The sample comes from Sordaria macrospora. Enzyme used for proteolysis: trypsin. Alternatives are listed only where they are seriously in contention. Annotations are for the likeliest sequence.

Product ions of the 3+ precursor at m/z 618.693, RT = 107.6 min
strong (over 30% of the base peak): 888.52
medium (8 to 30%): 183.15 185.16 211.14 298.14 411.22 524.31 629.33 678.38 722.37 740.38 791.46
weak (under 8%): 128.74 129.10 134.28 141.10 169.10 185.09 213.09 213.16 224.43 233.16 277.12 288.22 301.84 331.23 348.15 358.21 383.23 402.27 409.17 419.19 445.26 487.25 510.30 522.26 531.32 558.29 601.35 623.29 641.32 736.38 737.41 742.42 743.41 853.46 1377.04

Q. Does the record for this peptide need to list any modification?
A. No modification to report.

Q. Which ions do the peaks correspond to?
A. 331.23 -> y3 | 402.27 -> y4 | 531.32 -> y5 | 678.38 -> y6 | 791.46 -> y7 | 888.52 -> y8 | 213.16 -> b2 | 740.38 -> b7 | 853.46 -> b8 | 129.10 -> y1-H2O | 722.37 -> b7-H2O | 185.16 -> a2 | 141.10 -> internal-PA-CO | 169.10 -> internal-PA | 183.15 -> internal-IP-CO | 211.14 -> internal-IP | 298.14 -> internal-EPA | 348.15 -> internal-FEA | 358.21 -> internal-PLF | 411.22 -> internal-PAEI | 419.19 -> internal-FEAA | 487.25 -> internal-PLFE | 524.31 -> internal-PAEII | 558.29 -> internal-PLFEA | 629.33 -> internal-PLFEAA

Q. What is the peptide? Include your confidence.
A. LVTEPAEIIPLFEAALK [99%]

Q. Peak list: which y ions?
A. y3, y4, y5, y6, y7 and y8.

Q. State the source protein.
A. DNA replication licensing factor MCM5 (SMACR_03239, A0A8S8ZY94), residues 81 to 97.

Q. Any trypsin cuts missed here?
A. The peptide contains none.